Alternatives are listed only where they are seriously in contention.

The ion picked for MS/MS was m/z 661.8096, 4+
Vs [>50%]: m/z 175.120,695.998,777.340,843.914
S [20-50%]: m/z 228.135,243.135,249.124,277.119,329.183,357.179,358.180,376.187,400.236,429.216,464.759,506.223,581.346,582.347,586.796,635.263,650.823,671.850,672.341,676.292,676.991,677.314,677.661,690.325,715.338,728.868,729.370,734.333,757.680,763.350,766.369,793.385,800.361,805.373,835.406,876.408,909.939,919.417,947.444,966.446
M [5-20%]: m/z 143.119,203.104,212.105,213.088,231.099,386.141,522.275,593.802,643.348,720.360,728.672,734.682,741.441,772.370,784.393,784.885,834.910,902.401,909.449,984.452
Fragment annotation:
- y1, 175.12
- y6^2, 400.24
- y7^2, 464.76
- y8^2, 522.28
- y9^2, 586.80
- y11^2, 671.85
- y12^2, 728.87
- y13^2, 793.39
- y14^2, 843.91
- y15^2, 909.45
- y16^2, 966.45
- y17^3, 676.99
- y18^3, 696.00
- y19^3, 734.33
- y20^3, 763.35
- b3, 228.14
- b4, 357.18
- y12-NH3^2, 720.36
- y13-H2O^2, 784.39
- y13-NH3^2, 784.89
- y14-H2O^2, 834.91
- y14-NH3^2, 835.41
- a4, 329.18
- y12^2+i, 729.37
Best match: GGLESDGPNMTENGLEDESRPQRR
Match confidence: 0.99
Modifications: none
Calculated mass: 2643.1943 Da
Taxon: Homo sapiens
Residues whose order the peaks leave open: G1-L3, G14-L15, S19-R23

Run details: Organism of origin: Homo sapiens. Ions fragmented via HCD.